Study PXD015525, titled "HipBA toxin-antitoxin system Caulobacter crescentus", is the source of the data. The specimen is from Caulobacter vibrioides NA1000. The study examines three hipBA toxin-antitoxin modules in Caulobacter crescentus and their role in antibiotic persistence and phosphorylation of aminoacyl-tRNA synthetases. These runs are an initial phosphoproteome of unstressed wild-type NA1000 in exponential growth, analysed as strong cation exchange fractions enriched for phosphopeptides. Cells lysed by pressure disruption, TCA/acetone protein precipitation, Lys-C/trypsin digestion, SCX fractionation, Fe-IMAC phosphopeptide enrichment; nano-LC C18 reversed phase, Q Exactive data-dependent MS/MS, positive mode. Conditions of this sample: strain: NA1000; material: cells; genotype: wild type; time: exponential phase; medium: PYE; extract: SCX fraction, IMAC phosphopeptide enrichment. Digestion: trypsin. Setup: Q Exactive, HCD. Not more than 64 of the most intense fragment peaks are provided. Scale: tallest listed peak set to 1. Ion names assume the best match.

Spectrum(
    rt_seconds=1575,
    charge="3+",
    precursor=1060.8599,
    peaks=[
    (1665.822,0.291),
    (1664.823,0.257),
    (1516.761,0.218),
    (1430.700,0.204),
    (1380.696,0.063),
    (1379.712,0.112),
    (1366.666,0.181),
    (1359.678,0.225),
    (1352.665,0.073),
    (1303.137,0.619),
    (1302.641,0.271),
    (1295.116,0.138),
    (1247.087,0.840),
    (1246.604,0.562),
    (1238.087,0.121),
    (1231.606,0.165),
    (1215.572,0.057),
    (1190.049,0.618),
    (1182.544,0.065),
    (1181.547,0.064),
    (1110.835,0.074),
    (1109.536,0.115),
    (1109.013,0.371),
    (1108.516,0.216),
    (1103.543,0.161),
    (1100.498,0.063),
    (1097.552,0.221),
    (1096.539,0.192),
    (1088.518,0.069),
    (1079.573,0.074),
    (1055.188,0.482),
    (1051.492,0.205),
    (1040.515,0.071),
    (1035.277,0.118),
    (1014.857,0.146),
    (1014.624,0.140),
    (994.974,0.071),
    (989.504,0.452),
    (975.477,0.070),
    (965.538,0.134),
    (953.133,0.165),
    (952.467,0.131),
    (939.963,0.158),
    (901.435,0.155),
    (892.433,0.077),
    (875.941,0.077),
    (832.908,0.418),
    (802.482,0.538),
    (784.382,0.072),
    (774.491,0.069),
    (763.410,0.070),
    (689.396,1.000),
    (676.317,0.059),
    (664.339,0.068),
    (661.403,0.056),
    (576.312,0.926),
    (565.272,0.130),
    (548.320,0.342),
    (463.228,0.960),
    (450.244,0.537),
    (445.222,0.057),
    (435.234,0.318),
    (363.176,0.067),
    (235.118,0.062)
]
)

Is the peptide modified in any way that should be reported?
Yes, the following: cyclisation to pyroglutamate on the N-terminus.

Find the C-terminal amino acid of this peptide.
R, arginine.

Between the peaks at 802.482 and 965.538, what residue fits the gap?
For a gap of 163.056, the match is tyrosine (Y), with residue mass 163.063.

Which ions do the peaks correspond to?
y4 = 450.244 | y5 = 565.272 | y6 = 664.339 | y7 = 763.410 | y9 = 989.504 | y10 = 1103.543 | y11 = 1231.606 | y12 = 1302.641 | y13 = 1430.700 | y14^2 = 784.382 | y15 = 1664.823 | y15^2 = 832.908 | y16^2 = 901.435 | y19^2 = 1051.492 | y20^2 = 1108.516 | y21^2 = 1190.049 | y22^2 = 1246.604 | y23^2 = 1303.137 | y24^2 = 1359.678 | y25^3 = 952.467 | b4 = 463.228 | b5 = 576.312 | b6 = 689.396 | b7 = 802.482 | b8 = 965.538 | b9 = 1079.573 | b12 = 1379.712 | b13 = 1516.761 | b15^2 = 875.941 | b16^2 = 939.963 | b17^2 = 975.477 | b19^2 = 1096.539 | y16-H2O^2 = 892.433 | y21-NH3^2 = 1181.547 | y22-NH3^2 = 1238.087 | b4-H2O = 445.222 | a4 = 435.234 | a5 = 548.320 | a6 = 661.403 | a7 = 774.491 | parent-NH3^3 = 1055.188 | int(HP) = 235.118 | int(PHQ) = 363.176 | int(PHQAQN) = 676.317 | y20^2 iso1 = 1109.013 | y15 iso1 = 1665.822

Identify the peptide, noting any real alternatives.
[Gln->pyro-Glu]-QLTHLLIYNNGEHPHQAQNPEVVDFAGR
Conf.: 0.99